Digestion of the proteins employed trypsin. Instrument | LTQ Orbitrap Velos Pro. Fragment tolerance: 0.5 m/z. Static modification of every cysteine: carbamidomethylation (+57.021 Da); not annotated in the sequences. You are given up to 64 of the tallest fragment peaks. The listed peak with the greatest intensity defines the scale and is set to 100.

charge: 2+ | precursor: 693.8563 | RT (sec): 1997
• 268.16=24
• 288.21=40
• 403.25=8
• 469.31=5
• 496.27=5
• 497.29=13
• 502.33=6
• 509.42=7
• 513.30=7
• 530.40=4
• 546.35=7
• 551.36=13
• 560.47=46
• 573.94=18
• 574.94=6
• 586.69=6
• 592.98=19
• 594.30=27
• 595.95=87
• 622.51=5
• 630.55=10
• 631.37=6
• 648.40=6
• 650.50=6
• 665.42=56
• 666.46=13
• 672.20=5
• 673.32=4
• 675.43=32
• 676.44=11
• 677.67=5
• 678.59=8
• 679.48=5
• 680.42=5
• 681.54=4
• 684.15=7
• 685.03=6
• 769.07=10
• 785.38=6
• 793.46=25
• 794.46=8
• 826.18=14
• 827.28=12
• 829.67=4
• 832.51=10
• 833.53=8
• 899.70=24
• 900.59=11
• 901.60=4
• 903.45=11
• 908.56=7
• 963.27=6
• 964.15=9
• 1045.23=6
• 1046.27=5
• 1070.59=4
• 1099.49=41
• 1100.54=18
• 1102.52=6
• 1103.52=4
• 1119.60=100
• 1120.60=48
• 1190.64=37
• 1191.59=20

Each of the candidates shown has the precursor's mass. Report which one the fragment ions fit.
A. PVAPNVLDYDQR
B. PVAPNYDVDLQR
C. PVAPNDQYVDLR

Option: C; peptide: PVAPNDQYVDLR. b and y ions matched in the spectrum: 6 for A, 7 for B and 13 for C.

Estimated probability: 99%
Annotated peaks: 288.21 y2, 403.25 y3, 502.33 y4, 665.42 y5, 793.46 y6, 908.56 y7, 1119.60 y9, 560.47 y9²⁺, 1190.64 y10, 595.95 y10²⁺, 268.16 b3, 594.30 b6, 1099.49 b10, 648.40 y5-NH3, 1102.52 y9-NH3, 551.36 y9-H2O²⁺, 666.46 y5+i, 794.46 y6+i, 1100.54 b10+i, 1103.52 y9-NH3+i, 1120.60 y9+i, 1191.59 y10+i